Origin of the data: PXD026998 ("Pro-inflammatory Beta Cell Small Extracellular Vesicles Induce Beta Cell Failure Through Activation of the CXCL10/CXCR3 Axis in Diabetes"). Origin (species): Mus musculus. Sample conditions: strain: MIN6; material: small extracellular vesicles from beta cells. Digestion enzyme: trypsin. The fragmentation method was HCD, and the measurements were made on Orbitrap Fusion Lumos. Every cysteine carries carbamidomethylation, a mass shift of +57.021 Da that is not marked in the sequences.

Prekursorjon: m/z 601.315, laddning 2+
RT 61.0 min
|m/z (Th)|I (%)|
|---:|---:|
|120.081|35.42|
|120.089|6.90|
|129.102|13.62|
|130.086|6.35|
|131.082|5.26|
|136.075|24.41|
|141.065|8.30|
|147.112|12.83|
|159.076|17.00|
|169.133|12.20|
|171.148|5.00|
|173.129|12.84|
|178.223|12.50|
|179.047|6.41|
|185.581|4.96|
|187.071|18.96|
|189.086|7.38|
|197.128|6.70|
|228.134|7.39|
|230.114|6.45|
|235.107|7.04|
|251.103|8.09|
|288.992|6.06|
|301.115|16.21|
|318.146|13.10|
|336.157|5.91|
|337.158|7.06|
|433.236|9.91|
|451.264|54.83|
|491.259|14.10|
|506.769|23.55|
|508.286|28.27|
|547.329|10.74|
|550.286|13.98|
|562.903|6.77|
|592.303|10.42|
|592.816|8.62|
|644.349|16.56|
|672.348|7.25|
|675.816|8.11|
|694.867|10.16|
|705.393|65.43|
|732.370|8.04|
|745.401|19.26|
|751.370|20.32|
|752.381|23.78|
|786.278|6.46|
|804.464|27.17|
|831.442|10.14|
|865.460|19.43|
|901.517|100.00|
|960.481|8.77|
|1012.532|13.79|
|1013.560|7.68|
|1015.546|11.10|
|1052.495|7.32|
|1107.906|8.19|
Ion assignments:
mz,ion
129.102,y1-H2O
130.086,y1-NH3
147.112,y1
159.076,a2
169.133,PV-CO internal
187.071,b2
197.128,PV internal
301.115,b3
451.264,y8++
508.286,y9++
547.329,y4
592.303,precursor-H2O++
705.393,y6
804.464,y7
901.517,y8
1015.546,y9
Interpretation: GENPVGTWTLK
Confidence in the match: secure, 99%
Calculated mass: 1200.6139 Da
Bond coverage: 6 of 10
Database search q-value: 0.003
Organism: Mus musculus